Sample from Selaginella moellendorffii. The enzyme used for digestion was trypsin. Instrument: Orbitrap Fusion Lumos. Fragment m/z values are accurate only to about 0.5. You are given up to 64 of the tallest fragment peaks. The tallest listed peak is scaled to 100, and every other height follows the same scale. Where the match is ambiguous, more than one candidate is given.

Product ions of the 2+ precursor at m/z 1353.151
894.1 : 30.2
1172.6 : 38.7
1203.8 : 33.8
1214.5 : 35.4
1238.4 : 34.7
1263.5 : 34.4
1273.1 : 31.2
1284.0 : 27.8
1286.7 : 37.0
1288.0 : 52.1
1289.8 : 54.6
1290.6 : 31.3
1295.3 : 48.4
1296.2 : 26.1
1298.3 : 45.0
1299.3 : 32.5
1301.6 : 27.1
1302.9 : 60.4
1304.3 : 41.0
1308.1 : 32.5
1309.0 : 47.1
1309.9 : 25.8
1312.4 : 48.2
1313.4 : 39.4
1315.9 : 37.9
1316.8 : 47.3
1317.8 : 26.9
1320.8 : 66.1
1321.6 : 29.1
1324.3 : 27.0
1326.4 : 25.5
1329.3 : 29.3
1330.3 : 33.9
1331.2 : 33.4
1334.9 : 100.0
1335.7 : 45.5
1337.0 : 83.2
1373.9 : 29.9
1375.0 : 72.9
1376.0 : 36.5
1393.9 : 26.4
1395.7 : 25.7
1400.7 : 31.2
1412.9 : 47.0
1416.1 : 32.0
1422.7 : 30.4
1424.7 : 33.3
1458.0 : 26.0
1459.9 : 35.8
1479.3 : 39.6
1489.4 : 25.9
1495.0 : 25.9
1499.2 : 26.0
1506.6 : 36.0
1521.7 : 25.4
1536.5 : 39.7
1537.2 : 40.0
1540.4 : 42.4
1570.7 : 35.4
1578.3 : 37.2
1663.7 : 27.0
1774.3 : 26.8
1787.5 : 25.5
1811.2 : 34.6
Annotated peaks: 1203.8: y12; 1302.9: y13
Possible sequences: {"NMITGAAQM[Oxidation]DGAILVVSGADGPM[Oxidation]PQTK": 0.40, "NM[Oxidation]ITGAAQMDGAILVVSGADGPM[Oxidation]PQTK": 0.15}
Localization is not certain.